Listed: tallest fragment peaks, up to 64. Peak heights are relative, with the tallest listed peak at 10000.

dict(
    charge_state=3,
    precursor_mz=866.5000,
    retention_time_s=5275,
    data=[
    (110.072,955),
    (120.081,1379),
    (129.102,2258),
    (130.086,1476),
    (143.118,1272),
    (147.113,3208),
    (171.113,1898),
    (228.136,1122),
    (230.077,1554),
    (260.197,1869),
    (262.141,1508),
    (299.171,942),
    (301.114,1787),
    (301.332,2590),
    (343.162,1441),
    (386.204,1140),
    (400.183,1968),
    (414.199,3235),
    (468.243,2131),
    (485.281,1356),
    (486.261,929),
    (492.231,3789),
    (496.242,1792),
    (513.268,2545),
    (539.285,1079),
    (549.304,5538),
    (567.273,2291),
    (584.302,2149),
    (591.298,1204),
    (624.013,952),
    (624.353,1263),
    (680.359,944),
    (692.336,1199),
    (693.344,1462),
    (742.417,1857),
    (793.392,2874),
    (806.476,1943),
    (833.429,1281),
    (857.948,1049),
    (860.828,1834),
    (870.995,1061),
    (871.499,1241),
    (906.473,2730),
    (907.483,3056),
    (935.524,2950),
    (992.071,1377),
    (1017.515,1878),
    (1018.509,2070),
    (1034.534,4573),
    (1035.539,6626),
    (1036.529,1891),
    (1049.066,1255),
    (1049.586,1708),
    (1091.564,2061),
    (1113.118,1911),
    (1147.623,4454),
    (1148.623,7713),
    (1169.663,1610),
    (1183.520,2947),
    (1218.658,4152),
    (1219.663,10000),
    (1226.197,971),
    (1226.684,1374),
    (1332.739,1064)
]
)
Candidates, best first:
#1 ARIAPRHILLAVANDEELNQLLK - 90%
PTMs: none
Chemical formula: C115H197N35O33
Precursor mass error: -1.2 ppm
Cleavages seen: 8 of 22
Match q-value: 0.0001
Organism: Mus musculus
Neutral mass: 2596.478 Da
Residues the ladder does not order: A1-D15
Peak assignments: 110.072 [immonium H] | 129.102 [y1-H2O] | 130.086 [y1-NH3] | 147.113 [y1] | 260.197 [y2] | 806.476 [b15++] | 860.828 [p-NH3+++] | 870.995 [b16++] | 871.499 [b16++ M+1] | 935.524 [b17++] | 992.071 [b18++] | 1049.066 [b19++] | 1113.118 [b20++] | 1169.663 [b21++] | 1226.197 [b22++]
Apparently also in the isolation window: VADNLAIQLTTVTEDK (2+), giving 171.113 [b2] | 262.141 [y2] | 400.183 [b4] | 492.231 [y4] | 513.268 [b5] | 584.302 [b6] | 591.298 [y5] | 793.392 [y7] | 1034.534 [y9] | 1147.623 [y10] | 1218.658 [y11]

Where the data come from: Sample origin: Mus musculus. Experimental condition: strain: C57BL/10J; extract: SDS lysate, MED FASP LysC and trypsin digest. Proteins were proteolysed with trypsin. How were the spectra acquired? On Q Exactive HF, using HCD.